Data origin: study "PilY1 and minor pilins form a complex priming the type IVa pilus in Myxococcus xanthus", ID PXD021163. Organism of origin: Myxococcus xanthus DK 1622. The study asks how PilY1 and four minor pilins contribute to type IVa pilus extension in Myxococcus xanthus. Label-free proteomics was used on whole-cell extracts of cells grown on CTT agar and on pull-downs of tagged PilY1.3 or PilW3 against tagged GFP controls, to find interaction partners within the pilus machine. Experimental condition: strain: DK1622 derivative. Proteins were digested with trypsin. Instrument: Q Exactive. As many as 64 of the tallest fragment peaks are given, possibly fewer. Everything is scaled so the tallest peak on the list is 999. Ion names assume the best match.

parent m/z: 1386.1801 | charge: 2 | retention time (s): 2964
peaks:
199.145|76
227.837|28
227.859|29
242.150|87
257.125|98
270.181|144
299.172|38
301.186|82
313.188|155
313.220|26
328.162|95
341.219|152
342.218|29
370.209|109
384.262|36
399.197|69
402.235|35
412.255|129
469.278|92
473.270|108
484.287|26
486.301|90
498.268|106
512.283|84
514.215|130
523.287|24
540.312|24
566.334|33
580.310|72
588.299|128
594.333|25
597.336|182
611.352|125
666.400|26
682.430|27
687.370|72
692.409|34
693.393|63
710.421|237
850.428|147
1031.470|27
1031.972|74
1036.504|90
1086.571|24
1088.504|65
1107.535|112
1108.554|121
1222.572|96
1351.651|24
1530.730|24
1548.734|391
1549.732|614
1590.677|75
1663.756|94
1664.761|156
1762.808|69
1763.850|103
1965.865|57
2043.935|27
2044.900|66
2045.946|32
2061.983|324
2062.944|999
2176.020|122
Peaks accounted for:
- 1549.732: y14+ isotope
- 1548.734: y14+
- 710.421: b8+
- 597.336: b7+
- 1664.761: y15+ isotope
- 313.188: int. VAAA
- 341.219: b4+
- 850.428: y8+
- 270.181: b3+
- 514.215: int. PSDVD
- 412.255: b5+
- 588.299: y6+
- 1107.535: y10+
- 370.209: int. AGQL
- 473.270: y5+
- 257.125: int. AGQ
- 1222.572: y11+
- 328.162: int. AAGQ
- 1663.756: y15+
- 469.278: b6+
- 1036.504: y9+
- 242.150: int. VAA
- 301.186: y3+
- 199.145: b2+
- 687.370: y7+
- 580.310: b7-NH3+
- 1762.808: y16+
- 2044.900: y19-NH3+
- 693.393: b8-NH3+
- 299.172: int. GQL
- 384.262: a5+
- 402.235: y4+
- 692.409: b8-H2O+
- 1031.470: y19++
- 2043.935: y19-H2O+
- 1530.730: y14-H2O+
Top candidate: VVAAAGQLPSDVDPTQDAWYVDATGPK
How sure: almost certain
Chemical formula: C123H187N31O42
Theoretical neutral mass: 2770.3450 Da
Error: +0.2 ppm
Matched intensity: 60%
From protein: DUF4178 domain-containing protein (MXAN_1181, Q1DD33)
Residues: 145-171
Measured neutral mass: 2770.346 Da
Residues the ladder does not order: P9-D11, P14-Q16, G25-K27